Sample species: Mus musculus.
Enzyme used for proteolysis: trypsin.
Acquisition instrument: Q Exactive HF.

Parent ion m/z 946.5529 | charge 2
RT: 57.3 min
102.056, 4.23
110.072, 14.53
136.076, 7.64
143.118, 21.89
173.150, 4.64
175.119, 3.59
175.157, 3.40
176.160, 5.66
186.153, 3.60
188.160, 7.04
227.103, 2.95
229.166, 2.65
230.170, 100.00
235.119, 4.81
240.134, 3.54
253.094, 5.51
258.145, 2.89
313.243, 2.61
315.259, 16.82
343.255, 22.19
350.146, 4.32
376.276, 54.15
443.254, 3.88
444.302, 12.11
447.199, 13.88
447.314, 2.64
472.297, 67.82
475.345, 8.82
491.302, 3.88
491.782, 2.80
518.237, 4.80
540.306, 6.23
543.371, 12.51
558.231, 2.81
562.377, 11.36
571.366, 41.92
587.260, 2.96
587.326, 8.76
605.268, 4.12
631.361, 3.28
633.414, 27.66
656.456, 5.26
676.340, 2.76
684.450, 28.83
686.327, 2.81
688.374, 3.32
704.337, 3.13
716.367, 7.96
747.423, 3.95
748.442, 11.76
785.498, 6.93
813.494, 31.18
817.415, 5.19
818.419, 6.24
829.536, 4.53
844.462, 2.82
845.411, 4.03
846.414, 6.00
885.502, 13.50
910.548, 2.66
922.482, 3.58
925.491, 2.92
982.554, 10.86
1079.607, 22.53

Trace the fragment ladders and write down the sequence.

Precursor (2+) at m/z 946.5529: neutral mass 1891.091 Da.

y-ion series, C-terminus onward, starting at 19.018 (water plus a proton):
y1 376.276: +357.258 = K(+229.16)
y2 475.345: +99.069 = V
y3 562.377: +87.032 = S
y4 633.414: +71.037 = A
y5 748.442: +115.028 = D
y6 885.502: +137.060 = H
y7 982.554: +97.052 = P
y8 1079.607: +97.053 = P
From the final y ion to the full peptide (MH+): 812.49 = an unassigned stretch

b ladder from the N-terminus, baseline proton = 1.007:
b1 343.255: +342.248 = L/I with the terminal +229.16
b2 472.297: +129.042 = E
b3 571.366: +99.069 = V
b4 684.450: +113.084 = L/I
b5 813.494: +129.044 = E
b6 910.548: +97.054 = P

This spectrum was matched to [+229.1629]-LEVLEPPHDASVK[+229.1629], which has a computed mass of 1891.082 Da. The masses do not tell L from I, so that choice is not read from the ladders.

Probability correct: 0.99
Peak assignments:
  230.170 cleaved tag
  472.297 b2
  376.276 y1
  571.366 b3
  813.494 b5
  684.450 b4
  633.414 y4
  1079.607 y8
  343.255 b1
  315.259 a1
  110.072 imm H
  447.199 PPHD internal
  885.502 y6
  543.371 a3
  444.302 a2
  748.442 y5
  562.377 y3
  982.554 y7
  475.345 y2
  785.498 a5
  540.306 y8^2
  253.094 HD internal
  656.456 a4
  235.119 PH internal
  518.237 PPHDA internal
  350.146 PHD internal
  102.056 imm E
  605.268 PPHDAS internal
  443.254 y6^2
  240.134 ASV-18 internal
  227.103 EP internal
  258.145 ASV internal
  491.782 y7^2
  910.548 b6